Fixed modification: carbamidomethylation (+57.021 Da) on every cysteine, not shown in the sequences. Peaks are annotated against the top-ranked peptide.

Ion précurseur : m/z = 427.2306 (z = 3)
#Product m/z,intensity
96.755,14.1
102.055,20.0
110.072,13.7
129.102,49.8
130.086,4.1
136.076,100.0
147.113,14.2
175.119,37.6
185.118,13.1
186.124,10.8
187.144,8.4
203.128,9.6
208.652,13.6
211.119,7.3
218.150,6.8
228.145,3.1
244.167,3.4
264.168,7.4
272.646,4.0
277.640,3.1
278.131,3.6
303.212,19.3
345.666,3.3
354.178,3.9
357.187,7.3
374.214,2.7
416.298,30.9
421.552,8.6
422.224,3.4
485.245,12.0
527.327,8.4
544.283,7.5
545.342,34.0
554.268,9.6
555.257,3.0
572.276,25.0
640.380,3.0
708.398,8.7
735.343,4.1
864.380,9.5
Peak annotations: y1 +R 175.119 | y2 +K 303.212 | y3 +I 416.298 | y3++ 208.652 | y4 +E 545.342 | y5 +Y 708.398 | b2 +AR 228.145 | b3 +E 357.187 | b4 +Q 485.245 | b5 +S 572.276 | b6 +Y 735.343 | b7 +E 864.380 | y4-H2O 527.327 | y4-H2O++ 264.168 | b2-NH3 211.119 | b5-H2O 554.268 | b5-NH3 555.257 | b5-H2O++ 277.640 | b5-NH3++ 278.131 | b9-H2O++ 544.283 | precursor-NH3+++ 421.552 | immonium E 102.055 | immonium Y 136.076
What it could be:
1. AREQSYEIKR (99%)
Chemical formula: C54H90N18O18
Calculated monoisotopic mass: 1278.6680 Da
Precursor mass error: +1.5 ppm
Share of listed intensity explained: 70%
Protein: Amidohydrolase 3 domain-containing protein (TRIADDRAFT_62053, B3SCP8)
Location: 96-105
Measured neutral mass: 1278.670 Da
Residues whose order the peaks leave open: A1-R2

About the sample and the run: This sample is of Trichoplax sp. H2 origin. The sample: material: whole animals. Proteins were subjected to digestion with trypsin. Fragmentation: HCD; instrument: Q Exactive.